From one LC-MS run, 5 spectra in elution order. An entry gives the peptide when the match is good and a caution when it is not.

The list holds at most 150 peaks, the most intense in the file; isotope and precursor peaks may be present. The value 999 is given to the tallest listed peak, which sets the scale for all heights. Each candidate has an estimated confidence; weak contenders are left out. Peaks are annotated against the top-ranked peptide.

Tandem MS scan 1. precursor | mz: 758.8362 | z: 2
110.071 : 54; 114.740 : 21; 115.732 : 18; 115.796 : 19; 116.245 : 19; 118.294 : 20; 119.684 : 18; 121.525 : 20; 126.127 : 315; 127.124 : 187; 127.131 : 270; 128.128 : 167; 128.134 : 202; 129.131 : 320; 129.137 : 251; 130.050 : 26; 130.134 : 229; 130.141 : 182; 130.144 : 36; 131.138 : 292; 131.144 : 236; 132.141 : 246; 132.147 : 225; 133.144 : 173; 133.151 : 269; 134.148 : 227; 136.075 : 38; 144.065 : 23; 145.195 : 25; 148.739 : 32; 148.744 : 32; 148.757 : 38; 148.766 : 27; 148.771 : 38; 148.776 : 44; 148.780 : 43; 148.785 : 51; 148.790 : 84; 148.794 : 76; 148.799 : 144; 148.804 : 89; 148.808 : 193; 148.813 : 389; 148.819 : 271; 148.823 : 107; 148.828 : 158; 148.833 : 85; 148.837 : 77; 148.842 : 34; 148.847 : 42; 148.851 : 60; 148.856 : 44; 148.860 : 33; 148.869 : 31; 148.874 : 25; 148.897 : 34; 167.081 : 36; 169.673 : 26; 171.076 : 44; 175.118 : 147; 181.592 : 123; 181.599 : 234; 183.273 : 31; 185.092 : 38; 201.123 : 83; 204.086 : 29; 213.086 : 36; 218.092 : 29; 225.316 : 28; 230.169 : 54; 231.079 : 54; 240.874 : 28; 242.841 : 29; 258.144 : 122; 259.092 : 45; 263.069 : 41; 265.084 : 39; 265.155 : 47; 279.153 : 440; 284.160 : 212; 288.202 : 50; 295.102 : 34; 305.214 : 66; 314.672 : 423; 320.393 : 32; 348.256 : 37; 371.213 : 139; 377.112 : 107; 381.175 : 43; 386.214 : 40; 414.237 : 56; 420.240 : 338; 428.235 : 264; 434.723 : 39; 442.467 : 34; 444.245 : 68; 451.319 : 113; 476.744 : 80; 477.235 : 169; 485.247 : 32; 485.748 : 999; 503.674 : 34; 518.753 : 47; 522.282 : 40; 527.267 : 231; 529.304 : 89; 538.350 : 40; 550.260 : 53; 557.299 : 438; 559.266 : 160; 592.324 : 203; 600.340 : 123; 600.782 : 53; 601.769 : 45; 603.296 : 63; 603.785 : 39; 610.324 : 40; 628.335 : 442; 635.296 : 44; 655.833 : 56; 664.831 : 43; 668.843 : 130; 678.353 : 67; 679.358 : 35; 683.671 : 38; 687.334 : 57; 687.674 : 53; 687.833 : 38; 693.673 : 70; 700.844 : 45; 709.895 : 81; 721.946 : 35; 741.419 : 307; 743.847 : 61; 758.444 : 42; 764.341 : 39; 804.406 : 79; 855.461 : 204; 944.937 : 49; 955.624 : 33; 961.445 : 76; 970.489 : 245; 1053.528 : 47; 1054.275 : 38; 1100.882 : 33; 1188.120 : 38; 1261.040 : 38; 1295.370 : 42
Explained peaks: b6++ 485.748 | b3 628.335 | b2 557.299 | b1 420.240 | tag reporter 129.131 | tag reporter 126.127 | b4 741.419 | tag reporter 131.138 | tag reporter 127.131 | tag reporter 133.151 | b5++ 428.235 | tag reporter 129.137 | tag reporter 132.141 | b6 970.489 | tag reporter 131.144 | tag reporter 130.134 | tag reporter 134.148 | tag reporter 132.147 | b5 855.461 | tag reporter 128.134 | tag reporter 127.124 | tag reporter 130.141 | tag reporter 133.144 | b6-NH3++ 477.235 | tag reporter 128.128 | b7++ 559.266 | a3 600.340 | internal-NDM[+15.9949] 377.112 | a2 529.304 | y2-H2O 201.123 | b6-H2O++ 476.744 | whole tag 305.214 | Imm-H 110.071 | b7-H2O++ 550.260 | b8-H3PO4++ 600.782 | b7-CH4SO 1053.528 | b3-H2O 610.324 | tag reporter 130.144
Candidates, best first:
1) [+304.2071]-DHALNDM[+15.9949]T[+79.9663]SI - more likely than not, 75%
2) [+304.2071]-DHALNDM[+15.9949]TS[+79.9663]I - less likely, 20%

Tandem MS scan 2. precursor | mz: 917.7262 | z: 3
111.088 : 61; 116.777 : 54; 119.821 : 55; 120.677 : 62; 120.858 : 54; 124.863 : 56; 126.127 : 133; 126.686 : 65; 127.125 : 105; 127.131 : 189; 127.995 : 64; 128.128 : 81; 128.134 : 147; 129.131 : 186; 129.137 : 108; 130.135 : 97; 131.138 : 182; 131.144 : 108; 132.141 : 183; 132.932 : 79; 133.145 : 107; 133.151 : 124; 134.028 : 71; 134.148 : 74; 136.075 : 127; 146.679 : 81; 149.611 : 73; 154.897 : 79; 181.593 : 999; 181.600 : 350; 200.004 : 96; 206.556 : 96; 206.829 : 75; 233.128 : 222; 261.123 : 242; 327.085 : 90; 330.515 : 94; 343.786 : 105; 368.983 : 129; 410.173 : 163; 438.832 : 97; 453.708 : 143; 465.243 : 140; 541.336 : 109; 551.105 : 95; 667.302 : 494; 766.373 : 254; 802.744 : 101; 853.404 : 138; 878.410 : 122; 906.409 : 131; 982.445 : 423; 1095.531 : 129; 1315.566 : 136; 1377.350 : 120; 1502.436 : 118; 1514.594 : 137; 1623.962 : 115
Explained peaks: b3 667.302 | b6 982.445 | b4 766.373 | tag reporter 127.131 | tag reporter 129.131 | tag reporter 132.141 | tag reporter 131.138 | y3 410.173 | tag reporter 128.134 | b1 465.243 | b5 853.404 | y11 1315.566 | tag reporter 126.127 | b7 1095.531 | Imm-Y 136.075 | tag reporter 133.151 | tag reporter 129.137 | tag reporter 131.144 | tag reporter 133.145 | tag reporter 127.125 | tag reporter 130.135 | tag reporter 128.128 | tag reporter 134.148
Candidates, best first:
1) [+304.2071]-C[+57.0215]SDVSELSSS[+79.9663]PPGPYHQEPYM - about even, 60%
2) [+304.2071]-C[+57.0215]SDVSELSS[+79.9663]SPPGPYHQEPYM - less likely, 15%
3) [+304.2071]-C[+57.0215]SDVSELS[+79.9663]SSPPGPYHQEPYM - less likely, 10%

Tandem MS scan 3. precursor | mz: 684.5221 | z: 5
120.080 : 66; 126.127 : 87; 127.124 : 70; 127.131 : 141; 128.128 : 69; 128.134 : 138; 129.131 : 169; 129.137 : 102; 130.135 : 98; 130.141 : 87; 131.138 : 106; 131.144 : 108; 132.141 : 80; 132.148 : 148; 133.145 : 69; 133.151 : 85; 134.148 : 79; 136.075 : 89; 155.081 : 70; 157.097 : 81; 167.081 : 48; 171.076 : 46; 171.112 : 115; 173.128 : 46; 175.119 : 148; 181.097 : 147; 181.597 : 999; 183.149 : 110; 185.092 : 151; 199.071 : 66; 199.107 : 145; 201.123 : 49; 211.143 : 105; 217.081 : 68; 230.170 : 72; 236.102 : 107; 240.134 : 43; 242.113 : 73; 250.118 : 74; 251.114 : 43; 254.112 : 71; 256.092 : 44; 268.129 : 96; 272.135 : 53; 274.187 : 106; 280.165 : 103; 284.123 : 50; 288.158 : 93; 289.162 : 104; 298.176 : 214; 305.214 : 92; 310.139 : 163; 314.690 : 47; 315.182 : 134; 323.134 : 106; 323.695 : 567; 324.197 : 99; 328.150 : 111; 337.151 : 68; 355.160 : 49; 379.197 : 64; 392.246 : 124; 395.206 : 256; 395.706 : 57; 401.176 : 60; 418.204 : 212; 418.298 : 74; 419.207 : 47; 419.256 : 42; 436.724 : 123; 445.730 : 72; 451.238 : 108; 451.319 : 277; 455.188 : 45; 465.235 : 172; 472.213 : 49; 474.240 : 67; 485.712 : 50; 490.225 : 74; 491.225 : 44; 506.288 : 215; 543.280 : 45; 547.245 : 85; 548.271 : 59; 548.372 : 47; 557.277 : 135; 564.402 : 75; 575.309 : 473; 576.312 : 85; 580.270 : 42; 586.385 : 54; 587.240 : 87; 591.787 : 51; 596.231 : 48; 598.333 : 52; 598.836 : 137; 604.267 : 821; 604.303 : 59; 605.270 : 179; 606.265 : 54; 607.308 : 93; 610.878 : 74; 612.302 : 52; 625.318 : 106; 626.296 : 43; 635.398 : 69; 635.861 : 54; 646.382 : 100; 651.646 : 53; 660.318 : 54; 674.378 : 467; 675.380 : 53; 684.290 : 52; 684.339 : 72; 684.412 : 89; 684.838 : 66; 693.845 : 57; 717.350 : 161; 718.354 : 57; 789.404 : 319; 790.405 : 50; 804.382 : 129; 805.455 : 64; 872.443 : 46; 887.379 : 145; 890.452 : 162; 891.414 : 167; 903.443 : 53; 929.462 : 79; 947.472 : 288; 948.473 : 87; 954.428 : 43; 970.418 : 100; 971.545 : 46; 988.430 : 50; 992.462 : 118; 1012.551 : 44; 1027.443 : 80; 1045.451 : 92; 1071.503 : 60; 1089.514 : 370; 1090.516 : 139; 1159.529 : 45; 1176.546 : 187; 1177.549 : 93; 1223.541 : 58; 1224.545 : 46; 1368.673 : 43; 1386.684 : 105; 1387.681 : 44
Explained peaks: y5 604.267 | b3-H3PO4 575.309 | b4-H3PO4 674.378 | y10 1089.514 | b5-H3PO4 789.404 | b7-H3PO4 947.472 | b2 506.288 | internal-PLS 298.176 | y3 418.204 | y11 1176.546 | y5 M+1 605.270 | tag reporter 129.131 | y8 891.414 | internal-PTE-H2O 310.139 | b6-H3PO4 890.452 | y6 717.350 | internal-PS 185.092 | tag reporter 132.148 | internal-TP-H2O 181.097 | internal-TP 199.107 | b5 887.379 | tag reporter 127.131 | y10 M+1 1090.516 | tag reporter 128.134 | y7 804.382 | b1 392.246 | y9 992.462 | internal-LG 171.112 | internal-PTE 328.150 | internal-PL-CO 183.149 | tag reporter 131.144 | tag reporter 131.138 | internal-PTEPLS 625.318 | internal-PL 211.143 | y13 1386.684 | y2 289.162 | internal-PLS-H2O 280.165 | tag reporter 129.137 | b6-H2O 970.418 | tag reporter 130.135 | y11 M+1 1177.549 | whole tag 305.214 | b7 1045.451 | y5-NH3 587.240 | b7-H3PO4 M+1 948.473 | tag reporter 130.141 | tag reporter 126.127 | b3-H3PO4 M+1 576.312 | y4 547.245 | tag reporter 133.151 | internal-PS-CO 157.097 | b7-H2O 1027.443 | tag reporter 132.141 | tag reporter 134.148 | internal-GPS 242.113 | tag reporter 127.124 | internal-GP 155.081 | tag reporter 128.128 | tag reporter 133.145 | internal-DT 217.081 | internal-DT-H2O 199.071 | y10-H2O 1071.503 | y3-NH3 401.176 | y6 M+1 718.354 | y13++ 693.845 | b4-H3PO4 M+1 675.380 | y2-NH3 272.135 | b5-H3PO4 M+1 790.405 | b6 988.430 | internal-GEER 472.213 | internal-SL 201.123 | internal-PS-H2O 167.081 | y3 M+1 419.207 | internal-SL-CO 173.128 | y11-NH3 1159.529 | internal-PTSSLG 543.280 | y13 M+1 1387.681 | y13-H2O 1368.673
Candidates, best first:
1) [+304.2071]-SNS[+79.9663]VDTGPSSSLSTPTEPLSPTSSLGEERN at M+1 - almost certain, 98%
Elemental formula: C131[13C]7H227N36[15N]2O60P
Monoisotopic mass: 3416.5793 Da
Explained intensity: 59%

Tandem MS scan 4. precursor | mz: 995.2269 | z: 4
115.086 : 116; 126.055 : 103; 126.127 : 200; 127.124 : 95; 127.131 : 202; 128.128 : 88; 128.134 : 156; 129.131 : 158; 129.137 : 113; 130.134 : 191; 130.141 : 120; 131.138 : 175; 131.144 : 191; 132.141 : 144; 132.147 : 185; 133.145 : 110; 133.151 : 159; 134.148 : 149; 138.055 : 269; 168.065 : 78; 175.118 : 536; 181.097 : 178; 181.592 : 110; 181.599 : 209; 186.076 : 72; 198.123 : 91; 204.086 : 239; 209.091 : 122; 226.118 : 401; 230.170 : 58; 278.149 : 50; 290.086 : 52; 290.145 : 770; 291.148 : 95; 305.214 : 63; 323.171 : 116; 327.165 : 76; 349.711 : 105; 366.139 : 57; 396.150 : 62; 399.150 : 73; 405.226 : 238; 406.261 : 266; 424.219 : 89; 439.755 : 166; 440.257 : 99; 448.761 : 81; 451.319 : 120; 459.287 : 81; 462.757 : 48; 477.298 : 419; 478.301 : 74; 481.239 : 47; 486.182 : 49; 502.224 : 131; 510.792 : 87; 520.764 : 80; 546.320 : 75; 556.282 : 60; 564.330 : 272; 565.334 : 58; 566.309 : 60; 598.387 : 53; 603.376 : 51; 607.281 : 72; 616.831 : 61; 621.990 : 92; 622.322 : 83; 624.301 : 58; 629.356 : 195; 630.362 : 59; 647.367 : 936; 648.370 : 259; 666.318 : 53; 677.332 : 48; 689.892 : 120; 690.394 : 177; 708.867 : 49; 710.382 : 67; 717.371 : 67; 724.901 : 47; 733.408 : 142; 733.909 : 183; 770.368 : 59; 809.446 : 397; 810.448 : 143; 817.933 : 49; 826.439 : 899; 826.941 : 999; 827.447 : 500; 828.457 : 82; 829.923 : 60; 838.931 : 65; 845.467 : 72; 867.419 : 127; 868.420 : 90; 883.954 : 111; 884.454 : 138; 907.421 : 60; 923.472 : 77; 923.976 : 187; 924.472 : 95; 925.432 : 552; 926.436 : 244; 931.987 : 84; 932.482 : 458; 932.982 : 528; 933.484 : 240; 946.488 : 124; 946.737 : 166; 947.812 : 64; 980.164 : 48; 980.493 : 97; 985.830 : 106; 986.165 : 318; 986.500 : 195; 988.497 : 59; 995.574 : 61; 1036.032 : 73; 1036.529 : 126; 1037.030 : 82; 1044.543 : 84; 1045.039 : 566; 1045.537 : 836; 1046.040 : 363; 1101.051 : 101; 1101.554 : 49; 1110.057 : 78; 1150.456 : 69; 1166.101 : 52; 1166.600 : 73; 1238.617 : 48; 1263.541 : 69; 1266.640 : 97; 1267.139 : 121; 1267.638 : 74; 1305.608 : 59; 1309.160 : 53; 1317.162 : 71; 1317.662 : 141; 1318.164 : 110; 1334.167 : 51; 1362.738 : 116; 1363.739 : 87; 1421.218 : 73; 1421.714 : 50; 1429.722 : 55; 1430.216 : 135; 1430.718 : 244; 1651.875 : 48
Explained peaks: y15++ M+1 826.941 | b4-H3PO4 647.367 | y15++ 826.439 | y19++ M+1 1045.537 | y2 290.145 | y19++ 1045.039 | b6-H2O 925.432 | y1 175.118 | y17++ M+1 932.982 | y15++ M+2 827.447 | y17++ 932.482 | b2 477.298 | internal-PQ 226.118 | y19++ M+2 1046.040 | b3 564.330 | b1 406.261 | b4-H3PO4 M+1 648.370 | b6-H2O M+1 926.436 | y17++ M+2 933.484 | tag reporter 127.131 | tag reporter 126.127 | tag reporter 131.144 | tag reporter 130.134 | tag reporter 132.147 | y13++ M+1 733.909 | y12++ M+1 690.394 | tag reporter 131.138 | tag reporter 133.151 | tag reporter 129.131 | tag reporter 128.134 | tag reporter 134.148 | tag reporter 132.141 | y13++ 733.408 | y16++ M+1 884.454 | y4 502.224 | y19-NH3++ 1036.529 | y24++ M+1 1267.139 | tag reporter 130.141 | y12++ 689.892 | internal-PPQ 323.171 | tag reporter 129.137 | y16++ 883.954 | tag reporter 133.145 | y20-NH3++ 1101.051 | y24++ 1266.640 | tag reporter 127.124 | y2 M+1 291.148 | y17+++ 621.990 | internal-PQ-CO 198.123 | internal-TPPQ 424.219 | tag reporter 128.128 | y17+++ M+1 622.322 | y19-NH3++ M+1 1037.030 | b2-H2O 459.287 | y17-H2O++ 923.472 | b3-H2O 546.320 | b2 M+1 478.301 | y24++ M+2 1267.638 | y21++ M+1 1166.600 | internal-PN[+0.9840]GE 399.150 | y19-H2O++ 1036.032 | b6-H3PO4 845.467 | whole tag 305.214 | b3 M+1 565.334 | y21++ 1166.101 | y20-NH3++ M+1 1101.554 | y15-NH3++ 817.933 | internal-PN[+0.9840]GES 486.182 | y15 1651.875 | y13-NH3++ 724.901
Candidates, best first:
1) [+304.2071]-TAST[+79.9663]PTPPQT[+79.9663]GGSLEPQPN[+0.9840]GESPQVAVIIRPDDR - highly likely, 90%
Elemental formula: C157[13C]7H268N44[15N]2O64P2
Monoisotopic mass: 3976.8781 Da
Explained intensity: 66%

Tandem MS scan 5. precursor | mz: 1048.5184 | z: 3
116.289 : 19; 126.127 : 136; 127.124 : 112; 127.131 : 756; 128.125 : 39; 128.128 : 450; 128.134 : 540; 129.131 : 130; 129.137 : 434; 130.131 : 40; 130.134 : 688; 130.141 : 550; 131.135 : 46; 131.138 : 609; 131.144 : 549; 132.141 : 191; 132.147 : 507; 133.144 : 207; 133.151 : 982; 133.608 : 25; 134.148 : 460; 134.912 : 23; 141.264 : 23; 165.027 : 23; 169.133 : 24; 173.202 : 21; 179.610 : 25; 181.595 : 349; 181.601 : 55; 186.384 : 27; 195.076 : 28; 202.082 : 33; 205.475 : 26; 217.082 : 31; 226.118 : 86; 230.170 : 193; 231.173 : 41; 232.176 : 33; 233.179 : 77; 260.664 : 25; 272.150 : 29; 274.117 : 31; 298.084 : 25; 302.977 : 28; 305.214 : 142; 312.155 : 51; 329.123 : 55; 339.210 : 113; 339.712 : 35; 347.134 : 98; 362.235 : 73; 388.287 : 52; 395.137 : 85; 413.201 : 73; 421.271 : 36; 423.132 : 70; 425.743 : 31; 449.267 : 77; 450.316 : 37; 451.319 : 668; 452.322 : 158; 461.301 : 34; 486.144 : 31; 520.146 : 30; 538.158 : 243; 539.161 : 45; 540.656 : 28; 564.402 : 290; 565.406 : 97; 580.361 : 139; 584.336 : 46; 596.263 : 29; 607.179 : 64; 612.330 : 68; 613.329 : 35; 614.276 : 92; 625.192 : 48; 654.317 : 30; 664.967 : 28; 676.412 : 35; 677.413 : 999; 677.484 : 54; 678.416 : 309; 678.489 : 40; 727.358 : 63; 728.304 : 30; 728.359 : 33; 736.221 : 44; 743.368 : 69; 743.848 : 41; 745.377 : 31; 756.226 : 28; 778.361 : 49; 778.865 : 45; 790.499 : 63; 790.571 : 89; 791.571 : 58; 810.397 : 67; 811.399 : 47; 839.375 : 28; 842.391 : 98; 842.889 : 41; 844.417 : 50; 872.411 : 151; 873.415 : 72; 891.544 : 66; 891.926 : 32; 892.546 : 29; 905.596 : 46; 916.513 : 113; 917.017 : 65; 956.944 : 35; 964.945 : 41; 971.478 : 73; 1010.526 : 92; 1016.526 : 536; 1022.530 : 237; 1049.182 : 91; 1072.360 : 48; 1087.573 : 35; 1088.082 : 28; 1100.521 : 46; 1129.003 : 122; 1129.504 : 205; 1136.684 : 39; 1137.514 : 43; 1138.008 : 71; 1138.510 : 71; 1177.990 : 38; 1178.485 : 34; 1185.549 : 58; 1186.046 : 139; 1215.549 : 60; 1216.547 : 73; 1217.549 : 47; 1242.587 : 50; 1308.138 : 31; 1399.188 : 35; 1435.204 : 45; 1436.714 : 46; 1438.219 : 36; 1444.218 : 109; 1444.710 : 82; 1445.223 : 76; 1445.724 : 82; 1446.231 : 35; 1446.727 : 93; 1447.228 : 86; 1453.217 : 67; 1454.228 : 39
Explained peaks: tag reporter 133.151 | tag reporter 127.131 | tag reporter 130.134 | y1 451.319 | tag reporter 131.138 | tag reporter 130.141 | tag reporter 131.144 | tag reporter 128.134 | tag reporter 132.147 | tag reporter 134.148 | tag reporter 128.128 | tag reporter 129.137 | y2 564.402 | tag reporter 133.144 | tag reporter 132.141 | y1 M+1 452.322 | b5 872.411 | whole tag 305.214 | tag reporter 126.127 | tag reporter 129.131 | tag reporter 127.124 | y2 M+1 565.406 | y4 790.571 | b2 449.267 | b6 971.478 | b1 362.235 | b8 M+1 1216.547 | b5 M+1 873.415 | b4 743.368 | b3 612.330 | b8 1215.549 | y4 M+1 791.571 | y3 677.484 | a5 844.417 | b8 M+2 1217.549 | b7 1100.521 | a3 584.336 | y5 905.596 | tag reporter 131.135 | b14++ 964.945 | y3 M+1 678.489 | tag reporter 130.131 | tag reporter 128.125 | a2 421.271 | b3 M+1 613.329 | y16-H3PO4++ 1087.573 | y16-H3PO4++ M+1 1088.082
Candidates, best first:
1) [+304.2071]-GSYMEVEDNRSQVET[+79.9663]EDLILK[+304.2071] - more likely than not, 80%
2) [+304.2071]-GSYMEVEDNRS[+79.9663]QVETEDLILK[+304.2071] - less likely, 20%

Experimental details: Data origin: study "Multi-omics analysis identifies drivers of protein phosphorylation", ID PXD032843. Material from Mus musculus was analysed. Recorded for this sample: strain: Collaborative Cross strains (mixed in multiplex); material: heart; treatment: fasted 6 hours; extract: Fe-NTA phosphopeptide enrichment; multiplexed samples: male and female mice of 58 Collaborative Cross strains plus pooled reference. Enzyme: trypsin. The experiment used HCD for fragmentation.